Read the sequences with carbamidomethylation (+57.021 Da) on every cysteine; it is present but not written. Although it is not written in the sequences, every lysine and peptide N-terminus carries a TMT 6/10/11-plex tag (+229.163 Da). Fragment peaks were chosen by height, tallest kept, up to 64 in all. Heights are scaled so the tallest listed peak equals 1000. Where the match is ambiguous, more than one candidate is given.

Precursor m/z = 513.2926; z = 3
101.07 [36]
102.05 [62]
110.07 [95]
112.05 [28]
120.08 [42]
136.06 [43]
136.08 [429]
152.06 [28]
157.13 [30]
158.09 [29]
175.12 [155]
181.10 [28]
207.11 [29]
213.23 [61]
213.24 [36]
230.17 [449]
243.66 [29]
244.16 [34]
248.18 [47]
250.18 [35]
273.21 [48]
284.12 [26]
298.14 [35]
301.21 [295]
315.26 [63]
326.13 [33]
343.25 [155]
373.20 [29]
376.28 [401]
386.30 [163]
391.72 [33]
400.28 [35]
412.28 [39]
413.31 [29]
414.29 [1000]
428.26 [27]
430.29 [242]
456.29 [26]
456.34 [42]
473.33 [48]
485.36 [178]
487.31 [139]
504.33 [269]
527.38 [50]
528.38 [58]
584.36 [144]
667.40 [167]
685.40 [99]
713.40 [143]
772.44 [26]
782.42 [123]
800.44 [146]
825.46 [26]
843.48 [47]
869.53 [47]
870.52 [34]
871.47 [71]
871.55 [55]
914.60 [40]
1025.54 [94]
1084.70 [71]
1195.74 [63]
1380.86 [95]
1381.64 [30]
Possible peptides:
1. LSPGESAYQK | 99%
Backbone bonds with an ion: 8 of 9
Protein match: Phostensin (PPP1R18, Q6NYC8)
Neutral mass: 1536.856 Da
Fragment assignments: 376.28: y_1 +K; 504.33: y_2 +Q; 667.40: y_3 +Y; 825.46: y_5 +SA; 343.25: b_1 +L; 430.29: b_2 +S; 584.36: b_4 +PG; 713.40: b_5 +E; 800.44: b_6 +S; 871.47: b_7 +A; 487.31: y_2-NH3; 244.16: y_2-NH3²⁺; 412.28: b_2-H2O; 782.42: b_6-H2O; 315.26: a_1; 685.40: a_5; 772.44: a_6; 843.48: a_7; 284.12: int PGE; 101.07: Imm-Q; 102.05: Imm-E; 136.08: Imm-Y; 230.17: tag ion

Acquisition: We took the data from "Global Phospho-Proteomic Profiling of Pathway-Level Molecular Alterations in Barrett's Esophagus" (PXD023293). The sample was prepared from Homo sapiens. Sample details: material: esophageal biopsy; multiplexed: Barrett's esophagus, paired adjacent normal and non-Barrett's control biopsies. The enzyme used for digestion was trypsin. Instrument | Q Exactive HF-X. Processing: isotope clusters collapsed and converted to charge 1; other peaks left as measured.